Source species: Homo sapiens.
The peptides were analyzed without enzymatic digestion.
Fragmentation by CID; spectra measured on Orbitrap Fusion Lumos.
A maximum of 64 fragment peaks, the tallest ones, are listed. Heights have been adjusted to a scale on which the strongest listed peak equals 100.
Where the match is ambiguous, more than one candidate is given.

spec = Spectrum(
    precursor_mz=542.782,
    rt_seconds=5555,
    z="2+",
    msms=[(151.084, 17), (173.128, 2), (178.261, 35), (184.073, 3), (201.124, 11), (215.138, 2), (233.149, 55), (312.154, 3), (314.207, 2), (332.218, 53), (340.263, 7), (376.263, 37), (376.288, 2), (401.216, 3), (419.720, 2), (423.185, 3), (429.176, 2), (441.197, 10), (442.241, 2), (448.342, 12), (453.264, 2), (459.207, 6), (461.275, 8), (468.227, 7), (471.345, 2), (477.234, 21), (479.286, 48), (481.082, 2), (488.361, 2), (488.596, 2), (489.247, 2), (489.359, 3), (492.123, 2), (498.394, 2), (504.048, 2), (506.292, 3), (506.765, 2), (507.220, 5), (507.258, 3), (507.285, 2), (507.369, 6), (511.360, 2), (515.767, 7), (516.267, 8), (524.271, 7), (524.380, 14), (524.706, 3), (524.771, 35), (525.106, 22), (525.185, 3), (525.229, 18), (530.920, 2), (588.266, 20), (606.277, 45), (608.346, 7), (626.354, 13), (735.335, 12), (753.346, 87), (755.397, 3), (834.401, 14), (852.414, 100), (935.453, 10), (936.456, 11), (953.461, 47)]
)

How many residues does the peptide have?
Number of residues: 9.

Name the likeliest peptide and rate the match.
EVTEFFVTL
Assignment confidence: 99%

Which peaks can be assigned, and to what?
a(2)	201.124
y(2)-H2O	215.138
y(2)	233.149
b(3)-H2O	312.154
y(3)-H2O	314.207
y(3)	332.218
b(4)-H2O	441.197
b(4)	459.207
y(4)-H2O	461.275
int VTEF	477.234
y(4)	479.286
b(5)-H2O	588.266
b(5)	606.277
y(5)-H2O	608.346
y(5)	626.354
b(6)-H2O	735.335
b(6)	753.346
y(6)	755.397
b(7)-H2O	834.401
b(7)	852.414
b(8)-H2O	935.453
b(8)-H2O+i	936.456
b(8)	953.461

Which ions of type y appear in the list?
y2, y3, y4, y5 and y6.

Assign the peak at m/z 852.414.
At m/z 852.414: b(7), corresponding to the first 7 residues (EVTEFFV), charge 1+.

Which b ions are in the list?
b4, b5, b6, b7 and b8.

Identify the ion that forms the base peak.
mz=852.414; ion=b(7); description=the first 7 residues (EVTEFFV), charge 1+